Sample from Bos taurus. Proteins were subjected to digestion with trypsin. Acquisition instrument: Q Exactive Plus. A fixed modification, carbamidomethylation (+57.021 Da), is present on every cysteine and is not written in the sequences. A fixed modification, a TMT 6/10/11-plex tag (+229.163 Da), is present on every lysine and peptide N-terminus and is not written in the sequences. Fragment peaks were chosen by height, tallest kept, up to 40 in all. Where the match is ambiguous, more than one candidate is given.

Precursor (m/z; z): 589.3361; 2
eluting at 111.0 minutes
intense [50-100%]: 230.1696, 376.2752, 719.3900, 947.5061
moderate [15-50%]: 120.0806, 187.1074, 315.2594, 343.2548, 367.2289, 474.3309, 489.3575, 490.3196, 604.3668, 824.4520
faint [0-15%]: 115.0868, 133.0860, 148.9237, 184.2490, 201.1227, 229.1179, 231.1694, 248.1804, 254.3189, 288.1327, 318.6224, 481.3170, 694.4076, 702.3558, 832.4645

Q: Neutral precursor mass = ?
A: 1176.658 Da, from (m/z − 1.00728) × 2.

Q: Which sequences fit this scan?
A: LFNDLDVL (confidence 99%)

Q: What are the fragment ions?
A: 120.0806 = immonium F, 201.1227 = DL-28 internal, 229.1179 = DL internal, 230.1696 = tag ion, 231.1694 = y2, 315.2594 = a1, 343.2548 = b1, 490.3196 = b2, 604.3668 = b3, 702.3558 = b4-17, 719.3900 = b4, 832.4645 = b5, 947.5061 = b6

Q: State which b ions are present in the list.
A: b1, b2, b3, b4, b5 and b6.